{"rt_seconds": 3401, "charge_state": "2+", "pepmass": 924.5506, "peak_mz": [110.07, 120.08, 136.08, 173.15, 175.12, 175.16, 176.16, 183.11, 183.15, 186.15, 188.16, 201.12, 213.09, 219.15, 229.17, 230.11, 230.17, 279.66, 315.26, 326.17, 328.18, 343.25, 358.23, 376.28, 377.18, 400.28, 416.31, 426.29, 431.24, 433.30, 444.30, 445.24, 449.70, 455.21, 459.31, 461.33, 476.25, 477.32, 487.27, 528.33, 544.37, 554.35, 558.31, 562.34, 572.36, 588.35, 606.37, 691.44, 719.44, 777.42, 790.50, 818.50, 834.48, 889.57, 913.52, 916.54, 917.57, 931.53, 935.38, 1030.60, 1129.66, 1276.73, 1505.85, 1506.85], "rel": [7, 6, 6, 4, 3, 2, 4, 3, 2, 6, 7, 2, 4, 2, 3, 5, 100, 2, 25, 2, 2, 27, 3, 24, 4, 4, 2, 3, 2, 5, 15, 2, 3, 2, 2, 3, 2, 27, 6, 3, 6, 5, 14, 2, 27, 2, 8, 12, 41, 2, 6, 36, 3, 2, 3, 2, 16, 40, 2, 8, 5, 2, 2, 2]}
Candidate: [+229.1629]-ITQFVVPDLQ[+0.9840]TK[+229.1629], probability 99%
Elemental formula: C80[13C]8H144N16[15N]2O24
Monoisotopic mass: 1847.0810 Da
Intensity explained: 81%
Backbone bonds with an ion: 10 of 11
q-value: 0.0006
Organism: Mus musculus
Precursor neutral mass: 1847.087 Da
Fragment assignments: 230.17 (whole tag) | 719.44 (b4) | 931.53 (y6) | 818.50 (b5) | 572.36 (b3) | 343.25 (b1) | 477.32 (y2) | 315.26 (a1) | 376.28 (y1) | 917.57 (b6) | 444.30 (b2) | 691.44 (a4) | 1030.60 (y7) | 606.37 (y3) | 120.08 (imm(F)) | 544.37 (a3) | 790.50 (a5) | 554.35 (b3-H2O) | 230.11 (internal TQ) | 213.09 (internal PD) | 377.18 (internal TQF) | 426.29 (b2-H2O) | 834.48 (y5) | 913.52 (y6-H2O) | 459.31 (y2-H2O) | 588.35 (y3-H2O) | 455.21 (internal PDLQ[+0.9840]) | 476.25 (internal TQFV) | 889.57 (a6) | 1506.85 (y11 iso1) | 326.17 (internal PDL) | 1276.73 (y9) | 416.31 (a2) | 1505.85 (y11)

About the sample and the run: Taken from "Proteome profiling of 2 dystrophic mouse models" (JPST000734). This one is from Mus musculus. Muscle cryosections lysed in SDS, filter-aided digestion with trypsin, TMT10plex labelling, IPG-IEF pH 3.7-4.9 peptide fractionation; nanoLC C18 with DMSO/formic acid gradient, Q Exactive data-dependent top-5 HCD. Sample conditions: strain: C57BL/6 background; material: tibialis anterior muscle; health: mixed: healthy and Duchenne muscular dystrophy models; time: 16 weeks of age; multiplexed genotypes: wild type, mdx, mdx52 (3 mice each); fraction: IEF fraction 46. Protease used: trypsin. The instrument in this experiment was Q Exactive; ions were fragmented by HCD.